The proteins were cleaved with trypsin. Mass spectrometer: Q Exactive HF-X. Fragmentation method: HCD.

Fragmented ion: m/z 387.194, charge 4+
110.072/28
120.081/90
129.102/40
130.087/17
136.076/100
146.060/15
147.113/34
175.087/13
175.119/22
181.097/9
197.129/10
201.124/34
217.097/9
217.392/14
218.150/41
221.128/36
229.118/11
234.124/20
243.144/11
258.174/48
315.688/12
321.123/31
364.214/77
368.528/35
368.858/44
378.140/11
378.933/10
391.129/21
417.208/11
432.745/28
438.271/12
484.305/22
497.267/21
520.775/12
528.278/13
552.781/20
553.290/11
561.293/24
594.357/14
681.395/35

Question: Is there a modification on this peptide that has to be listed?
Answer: Negative.

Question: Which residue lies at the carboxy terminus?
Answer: R = arginine.

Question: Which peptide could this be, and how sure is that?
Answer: NFYQEHPDLARR (99%)

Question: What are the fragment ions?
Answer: [(110.072, "immonium H"), (120.081, "immonium F"), (136.076, "immonium Y"), (175.119, "y1"), (201.124, "int. DL-28"), (229.118, "int. DL"), (234.124, "a2"), (243.144, "y6^3+"), (258.174, "y4^2+"), (315.688, "y5^2+"), (364.214, "y6^2+"), (432.745, "y7^2+"), (497.267, "y8^2+"), (552.781, "y9-17^2+"), (561.293, "y9^2+")]

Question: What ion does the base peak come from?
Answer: mz=136.076; ion=immonium Y; description=the immonium ion of tyrosine

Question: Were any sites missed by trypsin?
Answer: 1 missed: after R11.

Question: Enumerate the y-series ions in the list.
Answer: y1, y4, y5, y6, y7, y8 and y9.